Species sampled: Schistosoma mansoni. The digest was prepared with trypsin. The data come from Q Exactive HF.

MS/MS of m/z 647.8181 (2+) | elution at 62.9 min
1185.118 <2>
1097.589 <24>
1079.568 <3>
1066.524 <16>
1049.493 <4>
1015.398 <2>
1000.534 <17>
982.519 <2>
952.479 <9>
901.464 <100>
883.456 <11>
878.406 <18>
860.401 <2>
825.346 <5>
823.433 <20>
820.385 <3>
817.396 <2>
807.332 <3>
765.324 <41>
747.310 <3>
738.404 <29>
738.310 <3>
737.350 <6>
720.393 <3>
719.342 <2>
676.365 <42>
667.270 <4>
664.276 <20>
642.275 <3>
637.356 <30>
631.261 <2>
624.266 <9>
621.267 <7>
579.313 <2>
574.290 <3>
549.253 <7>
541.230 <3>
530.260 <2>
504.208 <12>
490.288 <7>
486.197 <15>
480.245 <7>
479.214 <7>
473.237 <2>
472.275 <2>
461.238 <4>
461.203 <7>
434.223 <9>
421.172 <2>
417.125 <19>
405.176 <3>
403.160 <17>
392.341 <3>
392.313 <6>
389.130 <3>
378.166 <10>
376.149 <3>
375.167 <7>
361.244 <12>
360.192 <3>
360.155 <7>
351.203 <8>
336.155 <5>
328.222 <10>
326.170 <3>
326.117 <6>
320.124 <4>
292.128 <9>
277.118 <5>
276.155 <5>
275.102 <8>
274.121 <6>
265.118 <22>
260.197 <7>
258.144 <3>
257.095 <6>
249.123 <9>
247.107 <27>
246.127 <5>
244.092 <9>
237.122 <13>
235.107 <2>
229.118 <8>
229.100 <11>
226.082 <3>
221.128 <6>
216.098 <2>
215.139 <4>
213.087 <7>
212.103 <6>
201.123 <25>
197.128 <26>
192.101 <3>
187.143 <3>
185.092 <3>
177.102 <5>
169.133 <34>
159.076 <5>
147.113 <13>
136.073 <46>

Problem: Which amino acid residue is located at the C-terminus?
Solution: K, that is, lysine.

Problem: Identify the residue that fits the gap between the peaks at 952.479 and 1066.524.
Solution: A difference of 114.045 is observed; it matches asparagine (N), residue mass 114.043.

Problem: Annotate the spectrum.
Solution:
ion	m/z
y(1)+ +K	147.113
y(3)+ +GF	351.203
y(4)+ +E	480.245
y(5)+ +V	579.313
y(6)+ +P	676.365
y(7)+ +F	823.433
y(8)+ +E	952.479
y(9)+ +N	1066.524
b(2)+ +DL	229.118
y(9)-NH3+	1049.493
a(2)+	201.123

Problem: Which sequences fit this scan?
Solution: DLNEFPVEGFK
ID confidence: confident, 99%
Looks chimeric with: EYQTYASPVYTFETIK [z=3] - y(2)+ 260.197, y(3)+ 361.244, b(3)+ 421.172, y(4)+ 490.288, y(5)+ 637.356, y(6)+ 738.404, y(7)+ 901.464, y(8)+ 1000.534, y(9)+ 1097.589